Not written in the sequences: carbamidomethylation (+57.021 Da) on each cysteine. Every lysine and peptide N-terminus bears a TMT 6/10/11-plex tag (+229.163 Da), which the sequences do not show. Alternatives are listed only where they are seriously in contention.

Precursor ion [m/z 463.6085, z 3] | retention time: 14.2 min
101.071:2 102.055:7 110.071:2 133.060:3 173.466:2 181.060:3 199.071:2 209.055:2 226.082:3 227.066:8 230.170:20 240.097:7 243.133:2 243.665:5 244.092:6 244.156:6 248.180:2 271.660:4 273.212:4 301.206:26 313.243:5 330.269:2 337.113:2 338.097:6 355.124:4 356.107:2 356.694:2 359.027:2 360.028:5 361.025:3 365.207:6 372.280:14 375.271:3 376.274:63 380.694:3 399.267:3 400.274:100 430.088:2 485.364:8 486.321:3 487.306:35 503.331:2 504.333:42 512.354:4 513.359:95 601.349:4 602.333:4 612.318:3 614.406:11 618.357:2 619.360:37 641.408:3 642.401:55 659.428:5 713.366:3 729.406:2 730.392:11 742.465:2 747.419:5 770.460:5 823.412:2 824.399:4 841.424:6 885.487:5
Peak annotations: 400.274 [b2] | 513.359 [b3] | 376.274 [y1] | 642.401 [b4] | 504.333 [y2] | 619.360 [y3] | 487.306 [y2-NH3] | 301.206 [b1] | 230.170 [intact tag] | 372.280 [a2] | 730.392 [y4-NH3] | 614.406 [a4] | 485.364 [a3] | 102.055 [Imm-E] | 244.092 [internal QD] | 365.207 [y4-H2O++] | 244.156 [y2-NH3++] | 885.487 [b6] | 747.419 [y4] | 770.460 [b5] | 273.212 [a1] | 602.333 [y3-NH3] | 601.349 [y3-H2O] | 486.321 [y2-H2O] | 243.133 [internal LE] | 729.406 [y4-H2O] | 742.465 [a5] | 101.071 [Imm-Q]
Candidate: AVLEQDQK
Conf.: 99%
Runners-up: none in contention
Modified residues: only the fixed ones | Chemical formula: C55[13C]8H107N13[15N]2O19 | Bonds covered: 7 of 7 | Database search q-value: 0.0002 | Source protein: glutamine--fructose-6-phosphate transaminase (isomerizing) (CTHT_0003740, G0RZP9) | Position in protein: 589-596 | Observed mass: 1387.804 Da

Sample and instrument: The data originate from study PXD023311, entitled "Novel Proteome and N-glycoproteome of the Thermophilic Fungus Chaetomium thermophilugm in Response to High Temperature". The material is from Thermochaetoides thermophila. Conditions of this sample: strain: CGMCC 3.17990; material: mycelium; medium: CCM medium; time: 3 days growth; temperature: 30, 50 and 55 °C mixed in one TMT set; fraction: 10. Proteins were proteolysed with trypsin. Recorded with HCD fragmentation (instrument: Q Exactive Plus).